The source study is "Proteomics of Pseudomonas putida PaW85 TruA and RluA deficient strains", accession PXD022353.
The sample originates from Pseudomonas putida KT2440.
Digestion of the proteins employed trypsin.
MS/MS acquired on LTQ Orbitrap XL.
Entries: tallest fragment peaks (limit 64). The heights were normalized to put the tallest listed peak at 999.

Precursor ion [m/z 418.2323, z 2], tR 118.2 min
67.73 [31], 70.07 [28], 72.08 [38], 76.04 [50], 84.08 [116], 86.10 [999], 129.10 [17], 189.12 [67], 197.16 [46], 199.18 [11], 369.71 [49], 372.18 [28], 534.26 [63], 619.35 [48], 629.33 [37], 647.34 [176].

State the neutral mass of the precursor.
Applying (m/z − 1.00728) × 2 yields 834.450 Da.

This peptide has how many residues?
Residues: 7.

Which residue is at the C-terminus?
Glycine, written G.

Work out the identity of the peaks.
{"76.04": "y1", "84.08": "imm(K-17)", "86.10": "imm(L/I)", "189.12": "y2", "534.26": "b4", "619.35": "a5", "629.33": "b5-18", "647.34": "b5"}

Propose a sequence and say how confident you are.
* KFEELLG [0.99]

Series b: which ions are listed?
b4 and b5.

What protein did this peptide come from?
Large ribosomal subunit protein uL4 (rplD, Q88QN4), residues 194 to 200.

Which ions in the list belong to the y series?
y1 and y2.

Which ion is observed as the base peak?
m/z 86.10: imm(L/I), the immonium ion of leucine or isoleucine.